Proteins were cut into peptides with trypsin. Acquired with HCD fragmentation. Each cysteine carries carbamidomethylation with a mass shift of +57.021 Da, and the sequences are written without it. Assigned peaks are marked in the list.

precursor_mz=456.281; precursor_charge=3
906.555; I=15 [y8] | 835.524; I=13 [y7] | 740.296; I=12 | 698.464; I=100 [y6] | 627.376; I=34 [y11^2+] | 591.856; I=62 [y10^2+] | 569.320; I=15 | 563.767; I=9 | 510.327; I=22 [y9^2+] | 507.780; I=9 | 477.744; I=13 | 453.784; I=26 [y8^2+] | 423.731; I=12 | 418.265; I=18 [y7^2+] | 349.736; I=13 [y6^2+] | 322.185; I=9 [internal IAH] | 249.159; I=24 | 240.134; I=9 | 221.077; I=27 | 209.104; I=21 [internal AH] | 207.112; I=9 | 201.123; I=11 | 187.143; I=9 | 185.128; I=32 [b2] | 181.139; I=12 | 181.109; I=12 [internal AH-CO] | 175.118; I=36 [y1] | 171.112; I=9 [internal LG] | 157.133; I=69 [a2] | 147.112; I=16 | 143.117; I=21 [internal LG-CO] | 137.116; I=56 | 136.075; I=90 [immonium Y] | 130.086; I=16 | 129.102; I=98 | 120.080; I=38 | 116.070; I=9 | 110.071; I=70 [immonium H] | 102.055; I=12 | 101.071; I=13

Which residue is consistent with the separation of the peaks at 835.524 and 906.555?
The observed gap, 71.031, agrees with the residue mass of alanine (A), 71.037.

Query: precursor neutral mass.
1365.821 Da, the result of (m/z minus 1.00728) times 3.

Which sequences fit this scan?
#1 LAYIAHPKLGKR (prob. 99%)